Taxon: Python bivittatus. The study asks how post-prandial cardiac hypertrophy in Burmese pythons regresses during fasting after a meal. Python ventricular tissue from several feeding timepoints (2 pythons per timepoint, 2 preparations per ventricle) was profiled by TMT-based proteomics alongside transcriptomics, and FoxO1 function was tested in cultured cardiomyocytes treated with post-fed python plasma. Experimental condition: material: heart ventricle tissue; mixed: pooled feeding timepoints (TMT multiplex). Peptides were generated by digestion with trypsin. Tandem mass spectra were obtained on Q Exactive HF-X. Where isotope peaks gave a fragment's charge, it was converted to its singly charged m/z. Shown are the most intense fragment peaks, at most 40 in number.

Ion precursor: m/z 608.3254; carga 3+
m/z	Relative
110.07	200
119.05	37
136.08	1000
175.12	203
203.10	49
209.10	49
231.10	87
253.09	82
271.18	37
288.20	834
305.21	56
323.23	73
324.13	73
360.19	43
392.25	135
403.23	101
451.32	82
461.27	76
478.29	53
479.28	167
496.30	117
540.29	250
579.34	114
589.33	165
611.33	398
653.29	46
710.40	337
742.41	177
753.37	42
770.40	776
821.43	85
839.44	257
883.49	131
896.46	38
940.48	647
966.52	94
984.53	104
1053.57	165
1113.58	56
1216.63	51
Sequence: (+304.21)-SSQYLTEVAHDLR
P(correct): 0.99
Other possibilities: none
Theoretical neutral mass: 1821.9546 Da
Precursor mass error: -0.1 ppm
Intensity explained: 93%
Bond coverage: 12 of 12
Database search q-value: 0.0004
Residues whose order the peaks leave open: none
Assigned peaks: imm(H) (110.07); imm(Y) (136.08); y1 (175.12); internal-TE-CO (203.10); internal-AH (209.10); internal-TE (231.10); internal-HD (253.09); y2-NH3 (271.18); y2 (288.20); tag ion (305.21); internal-AHD (324.13); b1 (392.25); y3 (403.23); b2-H2O (461.27); b2 (479.28); y4 (540.29); a3 (579.34); b3-H2O (589.33); y5 (611.33); y6 (710.40); a4 (742.41); b4-NH3 (753.37); b4 (770.40); y7-H2O (821.43); y7 (839.44); b5 (883.49); y8 (940.48); b6-H2O (966.52); b6 (984.53); y9 (1053.57); b7 (1113.58); y10 (1216.63)